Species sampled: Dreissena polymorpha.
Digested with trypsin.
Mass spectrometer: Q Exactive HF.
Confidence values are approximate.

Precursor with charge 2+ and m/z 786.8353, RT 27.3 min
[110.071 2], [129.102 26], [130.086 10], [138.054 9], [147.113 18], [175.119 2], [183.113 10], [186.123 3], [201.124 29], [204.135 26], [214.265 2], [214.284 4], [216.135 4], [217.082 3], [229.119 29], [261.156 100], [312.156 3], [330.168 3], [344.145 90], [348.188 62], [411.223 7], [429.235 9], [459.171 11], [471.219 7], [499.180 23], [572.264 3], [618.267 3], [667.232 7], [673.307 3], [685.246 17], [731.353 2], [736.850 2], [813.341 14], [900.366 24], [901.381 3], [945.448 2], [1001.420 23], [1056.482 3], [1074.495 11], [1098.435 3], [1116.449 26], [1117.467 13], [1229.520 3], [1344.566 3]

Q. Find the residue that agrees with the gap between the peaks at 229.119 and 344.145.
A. gap=115.026; residue=aspartate (D); residue mass=115.027

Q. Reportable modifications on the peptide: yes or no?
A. Yes. Modification(s): trioxidation on C11.

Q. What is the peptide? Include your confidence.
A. LDDLDTSKGEC(triox)SGGK
How sure: 90%

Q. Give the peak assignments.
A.
* 147.11 = y1
* 204.14 = y2
* 261.16 = y3
* 348.19 = y4
* 499.18 = y5
* 685.25 = y7
* 813.34 = y8
* 900.37 = y9
* 1001.42 = y10
* 1116.45 = y11
* 1344.57 = y13
* 229.12 = b2
* 344.15 = b3
* 673.31 = b6
* 945.45 = b9
* 1074.50 = b10
* 129.10 = y1-18
* 130.09 = y1-17
* 186.12 = y2-18
* 667.23 = y7-18
* 1098.44 = y11-18
* 1056.48 = b10-18
* 201.12 = a2
* 216.14 = int. SK
* 217.08 = int. DT
* 312.16 = int. LDT-18
* 330.17 = int. LDT
* 459.17 = int. DDLD

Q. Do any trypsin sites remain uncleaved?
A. 1; cleavage was missed after K8.

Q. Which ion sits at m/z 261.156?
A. m/z 261.156 corresponds to y3, i.e. the last 3 residues (GGK), charge 1+.